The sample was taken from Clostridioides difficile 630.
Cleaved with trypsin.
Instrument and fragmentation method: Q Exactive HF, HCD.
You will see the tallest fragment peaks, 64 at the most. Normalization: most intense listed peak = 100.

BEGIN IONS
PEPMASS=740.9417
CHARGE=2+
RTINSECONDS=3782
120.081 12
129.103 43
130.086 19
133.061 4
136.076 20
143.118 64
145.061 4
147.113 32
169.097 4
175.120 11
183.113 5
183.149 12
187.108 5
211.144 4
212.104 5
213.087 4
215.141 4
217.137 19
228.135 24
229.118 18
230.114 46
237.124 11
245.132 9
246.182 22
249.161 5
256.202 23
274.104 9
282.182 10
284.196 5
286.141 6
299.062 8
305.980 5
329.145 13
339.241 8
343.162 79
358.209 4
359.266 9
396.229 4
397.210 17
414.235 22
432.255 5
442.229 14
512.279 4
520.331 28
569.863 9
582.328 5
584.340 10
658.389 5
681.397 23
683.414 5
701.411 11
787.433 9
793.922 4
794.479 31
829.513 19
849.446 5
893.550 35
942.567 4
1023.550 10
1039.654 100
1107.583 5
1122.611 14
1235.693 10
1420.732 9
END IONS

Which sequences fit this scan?
GGLDVPIKNEVLVK, confident

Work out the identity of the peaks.
- y1+ +K, 147.113
- y2+ +V, 246.182
- y3+ +L, 359.266
- y6+ +NEV, 701.411
- y7+ +K, 829.513
- y9+ +PI, 1039.654
- y9++, 520.331
- y10++ +V, 569.863
- b3+ +GGL, 228.135
- b4+ +D, 343.162
- b5+ +V, 442.229
- b10+, 1023.550
- b10++, 512.279
- b11+ +V, 1122.611
- b12+ +L, 1235.693
- y1-H2O+, 129.103
- y1-NH3+, 130.086
- y6-H2O+, 683.414
- a5+, 414.235
- int(PI-CO), 183.149
- int(PI), 211.144
- int(LD), 229.118
- int(GLD), 286.141
- int(PIK), 339.241
- int(PIKNE), 582.328
- int(PIKNEV), 681.397

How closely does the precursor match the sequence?
By calculation the m/z is 740.9403, which means an error of +1.9 ppm.

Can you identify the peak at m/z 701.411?
mz=701.411; ion=y6+; description=the last 6 residues (NEVLVK), charge 1+

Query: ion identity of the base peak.
m/z 1039.654 is labelled y9+, which refers to the last 9 residues (PIKNEVLVK), charge 1+.

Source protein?
Tetratricopeptide repeat protein (CD630_07140, Q189R1), residues 37 to 50.